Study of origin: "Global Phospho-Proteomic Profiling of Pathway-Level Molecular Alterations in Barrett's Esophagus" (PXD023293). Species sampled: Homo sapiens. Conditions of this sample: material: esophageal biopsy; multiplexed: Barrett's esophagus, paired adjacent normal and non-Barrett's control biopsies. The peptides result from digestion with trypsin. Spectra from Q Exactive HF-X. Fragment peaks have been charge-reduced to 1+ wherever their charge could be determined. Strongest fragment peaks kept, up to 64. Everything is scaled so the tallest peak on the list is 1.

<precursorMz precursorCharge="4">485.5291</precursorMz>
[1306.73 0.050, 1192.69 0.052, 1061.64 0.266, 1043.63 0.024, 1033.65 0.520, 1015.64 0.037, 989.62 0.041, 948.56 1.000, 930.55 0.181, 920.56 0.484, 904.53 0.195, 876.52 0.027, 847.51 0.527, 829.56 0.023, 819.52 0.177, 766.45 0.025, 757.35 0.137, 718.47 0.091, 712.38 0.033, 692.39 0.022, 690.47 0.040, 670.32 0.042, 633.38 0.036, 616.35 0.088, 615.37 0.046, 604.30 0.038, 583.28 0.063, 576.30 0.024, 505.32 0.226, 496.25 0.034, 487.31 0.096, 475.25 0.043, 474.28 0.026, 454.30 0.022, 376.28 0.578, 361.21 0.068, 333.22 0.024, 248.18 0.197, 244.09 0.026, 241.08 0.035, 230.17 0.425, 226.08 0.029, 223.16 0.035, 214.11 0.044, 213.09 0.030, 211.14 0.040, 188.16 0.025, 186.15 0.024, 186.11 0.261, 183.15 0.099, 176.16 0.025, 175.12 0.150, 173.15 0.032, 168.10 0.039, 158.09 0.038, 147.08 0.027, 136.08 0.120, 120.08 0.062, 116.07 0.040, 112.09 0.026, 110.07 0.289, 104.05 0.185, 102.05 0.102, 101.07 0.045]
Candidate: [+229.1629]-MK[+229.1629]ETIMNQEK[+229.1629] (99%)
Precursor error: -0.7 ppm; Matched intensity: 68%; Bond coverage: 9 of 9; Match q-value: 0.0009; From protein: Transcription factor BTF3 (BTF3, P20290); Residues: 45-54; Observed mass: 1938.087 Da; Stretches of unproven order: none
Marked peaks: 101.07 -> Imm-Q; 102.05 -> Imm-E; 104.05 -> Imm-M; 230.17 -> intact tag; 333.22 -> a1; 361.21 -> b1; 376.28 -> y1; 487.31 -> y2-H2O; 505.32 -> y2; 615.37 -> y3-H2O; 616.35 -> y3-NH3; 633.38 -> y3; 690.47 -> a2; 718.47 -> b2; 819.52 -> a3; 847.51 -> b3; 920.56 -> a4; 930.55 -> b4-H2O; 948.56 -> b4; 1033.65 -> a5; 1043.63 -> b5-H2O; 1061.64 -> b5; 1192.69 -> b6; 1306.73 -> b7